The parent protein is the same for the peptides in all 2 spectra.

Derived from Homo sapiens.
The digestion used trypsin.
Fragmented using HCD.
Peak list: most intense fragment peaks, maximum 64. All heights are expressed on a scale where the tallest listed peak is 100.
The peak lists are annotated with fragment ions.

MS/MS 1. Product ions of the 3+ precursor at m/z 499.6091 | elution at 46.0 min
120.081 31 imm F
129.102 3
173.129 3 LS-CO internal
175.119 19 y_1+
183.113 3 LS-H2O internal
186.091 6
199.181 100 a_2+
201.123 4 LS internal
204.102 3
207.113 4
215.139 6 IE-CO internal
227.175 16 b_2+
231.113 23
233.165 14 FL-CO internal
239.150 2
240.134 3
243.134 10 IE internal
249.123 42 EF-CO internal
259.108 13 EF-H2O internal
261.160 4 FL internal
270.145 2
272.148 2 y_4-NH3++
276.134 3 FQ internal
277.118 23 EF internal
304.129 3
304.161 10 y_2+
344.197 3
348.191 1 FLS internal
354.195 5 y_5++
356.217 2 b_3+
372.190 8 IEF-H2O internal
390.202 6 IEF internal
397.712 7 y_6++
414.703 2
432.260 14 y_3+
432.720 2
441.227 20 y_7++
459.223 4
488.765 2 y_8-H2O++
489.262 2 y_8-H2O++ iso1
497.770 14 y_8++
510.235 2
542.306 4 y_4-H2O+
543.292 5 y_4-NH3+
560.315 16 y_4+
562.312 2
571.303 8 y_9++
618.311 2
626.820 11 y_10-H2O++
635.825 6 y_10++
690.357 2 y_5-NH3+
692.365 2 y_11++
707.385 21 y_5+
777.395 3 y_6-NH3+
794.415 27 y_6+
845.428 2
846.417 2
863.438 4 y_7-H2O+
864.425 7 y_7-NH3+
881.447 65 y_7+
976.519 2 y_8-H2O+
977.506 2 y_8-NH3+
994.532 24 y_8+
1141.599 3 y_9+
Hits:
1) LIEFLSSFQKER (prob. 99%)

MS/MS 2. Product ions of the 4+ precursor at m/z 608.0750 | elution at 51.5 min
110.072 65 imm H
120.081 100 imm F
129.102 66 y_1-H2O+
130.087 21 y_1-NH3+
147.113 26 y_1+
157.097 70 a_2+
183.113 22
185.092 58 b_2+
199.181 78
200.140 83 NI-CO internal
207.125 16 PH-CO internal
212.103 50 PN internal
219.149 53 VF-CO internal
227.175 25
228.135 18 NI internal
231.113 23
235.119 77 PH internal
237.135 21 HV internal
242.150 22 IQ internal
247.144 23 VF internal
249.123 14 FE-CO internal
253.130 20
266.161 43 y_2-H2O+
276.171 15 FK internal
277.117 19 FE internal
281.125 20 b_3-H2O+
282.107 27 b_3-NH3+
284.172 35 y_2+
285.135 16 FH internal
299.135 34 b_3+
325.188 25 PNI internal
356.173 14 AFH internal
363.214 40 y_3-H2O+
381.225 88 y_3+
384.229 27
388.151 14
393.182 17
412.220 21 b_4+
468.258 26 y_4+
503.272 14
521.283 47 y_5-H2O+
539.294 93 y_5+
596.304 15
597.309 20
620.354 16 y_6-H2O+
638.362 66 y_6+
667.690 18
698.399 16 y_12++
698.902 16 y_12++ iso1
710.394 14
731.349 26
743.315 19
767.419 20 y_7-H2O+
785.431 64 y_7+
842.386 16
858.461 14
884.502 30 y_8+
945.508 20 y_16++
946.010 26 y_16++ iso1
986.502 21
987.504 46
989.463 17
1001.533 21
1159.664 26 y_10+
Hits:
1) SPNIQFEAFHVFKVFVASPHK (prob. 99%)

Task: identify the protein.
Calcium-binding protein 39-like (CAB39L, Q9H9S4).

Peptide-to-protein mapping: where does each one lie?
SPNIQFEAFHVFKVFVASPHK (266-286), LIEFLSSFQKER (301-312).

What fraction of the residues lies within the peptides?
10% of the sequence (33 out of 337 residues).